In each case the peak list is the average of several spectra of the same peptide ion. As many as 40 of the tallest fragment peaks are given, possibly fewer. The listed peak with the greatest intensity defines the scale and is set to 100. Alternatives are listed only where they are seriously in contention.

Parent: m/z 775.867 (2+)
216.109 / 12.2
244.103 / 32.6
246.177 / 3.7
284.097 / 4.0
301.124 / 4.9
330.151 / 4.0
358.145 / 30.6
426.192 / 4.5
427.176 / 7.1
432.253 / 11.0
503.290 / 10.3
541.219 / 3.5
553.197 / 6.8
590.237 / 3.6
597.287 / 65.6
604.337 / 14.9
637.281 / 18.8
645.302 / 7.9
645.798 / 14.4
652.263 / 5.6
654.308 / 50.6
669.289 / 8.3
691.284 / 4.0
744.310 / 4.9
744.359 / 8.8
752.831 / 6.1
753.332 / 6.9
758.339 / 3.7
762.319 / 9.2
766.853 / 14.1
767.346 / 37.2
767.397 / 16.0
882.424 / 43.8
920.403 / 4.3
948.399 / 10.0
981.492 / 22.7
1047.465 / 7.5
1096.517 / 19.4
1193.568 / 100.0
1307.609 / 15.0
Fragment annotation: 246.177 = y2 +VK; 432.253 = y3 +W; 503.290 = y4 +A; 604.337 = y5 +T; 767.397 = y6 +Y; 882.424 = y7 +D; 981.492 = y8 +V; 1096.517 = y9 +D; 1193.568 = y10 +P; 597.287 = y10²⁺; 1307.609 = y11 +N; 654.308 = y11²⁺; 244.103 = b2 +GW; 358.145 = b3 +N; 669.289 = b6 +PDV; 645.302 = y11-H2O²⁺; 645.798 = y11-NH3²⁺; 553.197 = b5-NH3; 652.263 = b6-NH3; 216.109 = a2; 330.151 = a3; 766.853 = prec-H2O²⁺; 767.346 = prec-NH3²⁺; 301.124 = internal WN; 426.192 = internal NPDV; 427.176 = internal PDVD; 590.237 = internal PDVDY; 691.284 = internal PDVDYT
Hits:
  GWNPDVDYTAWVK | secure, 99%
PTMs: none | Elemental formula: C73H99N17O21 | Matched intensity: 87% | Bonds covered: 10 of 12 | Residues whose order the peaks leave open: G1-W2, V12-K13

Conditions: Origin (species): Zea mays. The experiment used CID for fragmentation.